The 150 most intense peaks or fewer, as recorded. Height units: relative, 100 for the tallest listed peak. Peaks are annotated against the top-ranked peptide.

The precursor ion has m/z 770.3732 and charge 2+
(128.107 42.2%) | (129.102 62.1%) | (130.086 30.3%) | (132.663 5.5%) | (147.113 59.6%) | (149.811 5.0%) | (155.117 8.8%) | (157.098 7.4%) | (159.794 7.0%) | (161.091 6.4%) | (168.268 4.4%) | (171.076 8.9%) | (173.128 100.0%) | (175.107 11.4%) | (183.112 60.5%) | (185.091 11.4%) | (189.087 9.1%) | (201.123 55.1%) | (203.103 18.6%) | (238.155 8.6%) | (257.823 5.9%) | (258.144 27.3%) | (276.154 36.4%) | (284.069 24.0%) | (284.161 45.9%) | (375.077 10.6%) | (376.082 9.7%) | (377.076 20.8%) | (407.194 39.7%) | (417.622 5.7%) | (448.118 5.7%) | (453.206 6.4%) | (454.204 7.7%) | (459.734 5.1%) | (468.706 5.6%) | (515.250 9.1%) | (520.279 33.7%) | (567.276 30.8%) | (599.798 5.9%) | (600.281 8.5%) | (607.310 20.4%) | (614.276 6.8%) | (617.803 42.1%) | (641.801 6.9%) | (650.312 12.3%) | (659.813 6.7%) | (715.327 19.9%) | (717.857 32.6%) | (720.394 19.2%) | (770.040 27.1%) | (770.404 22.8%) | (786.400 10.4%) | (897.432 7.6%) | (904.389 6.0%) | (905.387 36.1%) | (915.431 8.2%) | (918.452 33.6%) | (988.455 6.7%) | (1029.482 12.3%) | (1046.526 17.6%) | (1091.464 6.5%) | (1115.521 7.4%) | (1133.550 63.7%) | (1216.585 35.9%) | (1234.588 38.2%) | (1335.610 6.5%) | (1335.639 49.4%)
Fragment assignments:
y1 +K	147.113
y2 +E	276.154
y3 +M	407.194
y4 +I	520.279
y5 +S	607.310
y6 +L	720.394
b2 +VT	201.123
b10	1133.550
y1-H2O	129.102
y1-NH3	130.086
y2-H2O	258.144
b2-H2O	183.112
b3-H2O	284.161
b8-H2O	915.431
a2	173.128
internal-TS-CO	161.091
internal-TS-H2O	171.076
internal-TT-CO	175.107
internal-TT-H2O	185.091
internal-TS	189.087
internal-TT	203.103
Peptide candidates:
- VTTSQD[Carbamidomethyl]MLSIMEK [0.55]
- VTTSQDM[Carbamidomethyl]LSIMEK [0.20]
The doubt is over which residue is modified.
Observed mass: 1538.732 Da

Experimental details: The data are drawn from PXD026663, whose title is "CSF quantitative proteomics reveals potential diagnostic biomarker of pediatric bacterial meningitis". Taxon: Homo sapiens. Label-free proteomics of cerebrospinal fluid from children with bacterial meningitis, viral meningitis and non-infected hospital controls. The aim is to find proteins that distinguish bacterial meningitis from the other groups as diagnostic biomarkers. Conditions of this sample: material: cerebrospinal fluid. The peptides come from proteins digested with trypsin. The measurements were made on Q Exactive. The peak lists were processed by MaxQuant, which moves fragments of known charge to their 1+ m/z.